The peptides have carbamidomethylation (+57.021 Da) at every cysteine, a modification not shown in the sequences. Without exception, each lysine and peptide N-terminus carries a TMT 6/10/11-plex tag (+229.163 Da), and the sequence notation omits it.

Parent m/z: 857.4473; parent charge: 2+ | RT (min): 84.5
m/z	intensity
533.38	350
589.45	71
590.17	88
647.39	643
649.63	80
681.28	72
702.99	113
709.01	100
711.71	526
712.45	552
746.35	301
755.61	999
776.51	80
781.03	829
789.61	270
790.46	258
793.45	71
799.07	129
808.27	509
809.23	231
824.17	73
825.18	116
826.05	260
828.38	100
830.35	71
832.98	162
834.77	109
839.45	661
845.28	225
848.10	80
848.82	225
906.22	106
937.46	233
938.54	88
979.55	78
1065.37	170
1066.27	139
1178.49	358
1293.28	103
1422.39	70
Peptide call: HTQLVEQLDESSV
Estimated confidence: 99%
Modifications: only the fixed ones | Precursor error: +1.0 ppm | Backbone bonds with an ion: 8 of 12 | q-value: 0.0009 | Precursor neutral mass: 1712.880 Da
Ion assignments:
906.22 → y8
808.27 → b5
937.46 → b6
1065.37 → b7
533.38 → b7(2+)
1178.49 → b8
647.39 → b9(2+)
1422.39 → b10
711.71 → b10(2+)
755.61 → b11(2+)
799.07 → b12(2+)
681.28 → a4
848.10 → parent-18(2+)
809.23 → b5 13C
938.54 → b6 13C
1066.27 → b7 13C

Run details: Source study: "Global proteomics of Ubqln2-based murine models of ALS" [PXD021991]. Species in the dataset: Homo sapiens and Mus musculus. Proteolytic enzyme: trypsin. Fragmentation was carried out by CID. Low-resolution MS/MS; allow 0.5 m/z on fragment masses.